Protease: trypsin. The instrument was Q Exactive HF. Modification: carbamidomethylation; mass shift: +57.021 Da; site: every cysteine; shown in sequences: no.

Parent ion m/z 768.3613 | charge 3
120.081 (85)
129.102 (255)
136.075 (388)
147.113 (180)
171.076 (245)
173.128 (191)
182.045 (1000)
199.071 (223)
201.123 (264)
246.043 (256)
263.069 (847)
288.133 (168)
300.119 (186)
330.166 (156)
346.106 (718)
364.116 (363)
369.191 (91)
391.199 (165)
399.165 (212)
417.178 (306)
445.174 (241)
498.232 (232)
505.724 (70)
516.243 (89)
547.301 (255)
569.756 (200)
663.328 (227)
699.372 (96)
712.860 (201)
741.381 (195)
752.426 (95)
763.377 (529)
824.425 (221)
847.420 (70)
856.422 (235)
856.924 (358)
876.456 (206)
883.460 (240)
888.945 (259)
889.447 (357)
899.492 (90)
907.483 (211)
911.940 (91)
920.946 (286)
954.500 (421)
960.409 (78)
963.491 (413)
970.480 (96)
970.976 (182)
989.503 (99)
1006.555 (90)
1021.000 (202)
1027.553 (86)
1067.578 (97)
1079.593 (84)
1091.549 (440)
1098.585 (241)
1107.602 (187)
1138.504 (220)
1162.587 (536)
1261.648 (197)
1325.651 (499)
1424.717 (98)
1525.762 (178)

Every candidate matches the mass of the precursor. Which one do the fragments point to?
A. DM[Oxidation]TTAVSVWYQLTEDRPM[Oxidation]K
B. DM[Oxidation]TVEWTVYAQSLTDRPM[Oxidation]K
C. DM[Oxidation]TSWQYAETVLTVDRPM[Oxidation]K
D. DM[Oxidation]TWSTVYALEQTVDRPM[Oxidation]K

Chosen: B (DM[Oxidation]TVEWTVYAQSLTDRPM[Oxidation]K).

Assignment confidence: 0.99
Ion assignments: y1-18 at 129.102, immonium Y at 136.075, y1 at 147.113, int. TV-28 at 173.128, b2-64 at 199.071, int. TV at 201.123, b2 at 263.069, int. WT at 288.133, b3-64 at 300.119, int. TVE at 330.166, b3-18 at 346.106, b3 at 364.116, y3 at 391.199, int. EWT-18 at 399.165, int. EWT at 417.178, b4-18 at 445.174, int. TVEW at 516.243, y4 at 547.301, y11^2+ at 663.328, y6-64 at 699.372, y12^2+ at 712.860, y6 at 763.377, y14-64^2+ at 824.425, y14-18^2+ at 847.420, y14^2+ at 856.422, y14^2+ iso1 at 856.924, y7 at 876.456, y15-64^2+ at 888.945, y15-64^2+ iso1 at 889.447, y8-64 at 899.492, y15-18^2+ at 911.940, y15^2+ at 920.946, b8-18 at 960.409, y8 at 963.491, y16^2+ at 970.480, y16^2+ iso1 at 970.976, y17^2+ at 1021.000, y9-64 at 1027.553, y9 at 1091.549, y10-64 at 1098.585, y10 at 1162.587, y11-64 at 1261.648, y11 at 1325.651, y12 at 1424.717, y13 at 1525.762